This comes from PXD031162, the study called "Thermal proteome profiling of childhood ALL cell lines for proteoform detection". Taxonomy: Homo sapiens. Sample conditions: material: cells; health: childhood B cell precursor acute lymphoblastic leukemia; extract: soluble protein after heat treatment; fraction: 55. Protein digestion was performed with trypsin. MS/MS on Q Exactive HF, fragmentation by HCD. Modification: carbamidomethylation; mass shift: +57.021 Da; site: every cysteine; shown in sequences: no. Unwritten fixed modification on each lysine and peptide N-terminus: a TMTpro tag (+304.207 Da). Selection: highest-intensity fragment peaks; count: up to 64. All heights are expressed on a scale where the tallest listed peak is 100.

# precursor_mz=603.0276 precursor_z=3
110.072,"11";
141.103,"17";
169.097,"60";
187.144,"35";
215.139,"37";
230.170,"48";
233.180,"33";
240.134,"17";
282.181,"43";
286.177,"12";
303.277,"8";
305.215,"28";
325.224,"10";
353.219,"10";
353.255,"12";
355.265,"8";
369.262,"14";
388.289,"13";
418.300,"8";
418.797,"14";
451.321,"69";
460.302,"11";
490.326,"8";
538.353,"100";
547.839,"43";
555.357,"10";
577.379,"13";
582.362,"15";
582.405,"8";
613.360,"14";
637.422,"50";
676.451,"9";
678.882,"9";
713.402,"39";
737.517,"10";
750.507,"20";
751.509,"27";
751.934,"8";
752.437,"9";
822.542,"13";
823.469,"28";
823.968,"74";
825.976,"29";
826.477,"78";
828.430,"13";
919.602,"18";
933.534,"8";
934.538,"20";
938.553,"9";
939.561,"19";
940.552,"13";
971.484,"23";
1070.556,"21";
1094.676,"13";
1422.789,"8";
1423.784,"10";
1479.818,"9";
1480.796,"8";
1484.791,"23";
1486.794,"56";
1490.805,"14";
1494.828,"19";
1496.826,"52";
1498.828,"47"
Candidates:
  KVE[Methyl]DMMK (90%)
Mods: methylation on E3; Formula: C61[13C]21H142N12[15N]6O21S2; Monoisotopic mass: 1806.0565 Da; Organism: Homo sapiens
Assigned peaks:
451.321  y1+
582.362  y2+
713.402  y3+
828.430  y4+
971.484  y5+
1070.556  y6+
737.517  b1+
369.262  b1++
418.797  b2++
490.326  b3++
1094.676  b4+
547.839  b4++
613.360  b5++
678.882  b6++
305.215  tag ion